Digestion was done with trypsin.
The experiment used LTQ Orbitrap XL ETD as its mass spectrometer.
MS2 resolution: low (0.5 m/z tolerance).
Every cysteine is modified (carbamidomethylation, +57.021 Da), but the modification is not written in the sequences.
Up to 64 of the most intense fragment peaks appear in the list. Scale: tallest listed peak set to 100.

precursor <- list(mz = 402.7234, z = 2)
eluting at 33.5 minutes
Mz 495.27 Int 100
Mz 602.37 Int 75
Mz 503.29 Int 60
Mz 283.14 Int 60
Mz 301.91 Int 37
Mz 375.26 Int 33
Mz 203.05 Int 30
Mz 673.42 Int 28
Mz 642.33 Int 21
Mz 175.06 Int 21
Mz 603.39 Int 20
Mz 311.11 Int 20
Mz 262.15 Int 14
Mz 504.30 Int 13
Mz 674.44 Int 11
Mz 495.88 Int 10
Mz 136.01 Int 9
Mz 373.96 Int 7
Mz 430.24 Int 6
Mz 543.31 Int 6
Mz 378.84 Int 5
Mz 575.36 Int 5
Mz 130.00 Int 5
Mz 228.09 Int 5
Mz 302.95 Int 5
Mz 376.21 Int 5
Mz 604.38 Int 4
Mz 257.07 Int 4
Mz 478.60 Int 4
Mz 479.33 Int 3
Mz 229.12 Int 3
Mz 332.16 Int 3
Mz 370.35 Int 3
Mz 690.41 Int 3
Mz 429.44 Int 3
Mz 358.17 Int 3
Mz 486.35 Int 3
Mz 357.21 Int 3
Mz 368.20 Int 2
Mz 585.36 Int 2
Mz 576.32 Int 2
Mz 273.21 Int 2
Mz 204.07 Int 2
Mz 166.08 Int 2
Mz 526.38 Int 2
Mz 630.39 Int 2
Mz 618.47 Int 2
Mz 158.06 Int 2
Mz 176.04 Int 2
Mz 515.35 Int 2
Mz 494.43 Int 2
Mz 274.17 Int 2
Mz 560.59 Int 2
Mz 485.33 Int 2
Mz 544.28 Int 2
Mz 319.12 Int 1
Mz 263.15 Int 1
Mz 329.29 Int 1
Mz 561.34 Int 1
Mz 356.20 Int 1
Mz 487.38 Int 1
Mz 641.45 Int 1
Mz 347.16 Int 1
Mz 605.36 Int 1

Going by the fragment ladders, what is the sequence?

Since the precursor at m/z 402.7234 has charge 2+, its neutral mass is 803.432 Da.

Reading from the C-terminal end, the y series starts at water plus a proton (19.018):
y2 262.15: +243.13 = a gap that could be D + K/Q, or E + N, or G + W, or R + S
y3 375.26: +113.11 = L/I
y4 503.29: +128.03 = K/Q
y5 602.37: +99.08 = V
y6 673.42: +71.05 = A
MH+ exceeds the last y ion by 131.02, corresponding to M

b ladder, read from the N-terminal end, beginning with a proton (1.007):
b2 203.05: +202.04 = a gap that could be A + M, or D + S, or T + T
b4 430.24: +227.19 = a gap that could be A + R, or K/Q + V, or L/I + N
b5 543.31: +113.07 = L/I
Between the last b ion and the whole peptide (MH+ - H2O): 243.12 = a gap that could be D + K/Q, or E + N, or G + W, or R + S

Result: MAV(K/Q)L(243.13 Da), incomplete where a mass is shown. Mass does not tell L from I, so L stands for either.

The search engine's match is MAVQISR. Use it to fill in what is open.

243.13 Da is SR, whose residues add up to 243.133.
Total: 803.432 Da calculated, 803.432 Da from the precursor.

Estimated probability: 0.99
Fragment ions: y2 262.15; y3 375.26; y4 503.29; y5 602.37; y5^2+ 301.91; y6 673.42; b2 203.05; b4 430.24; b5 543.31; y3-18 357.21; y3-17 358.17; y4-17 486.35; y5-17 585.36; a2 or y1 175.06; y3 iso1 376.21; y4 iso1 504.30; b5 iso1 544.28; y5 iso1 603.39; y6 iso1 674.44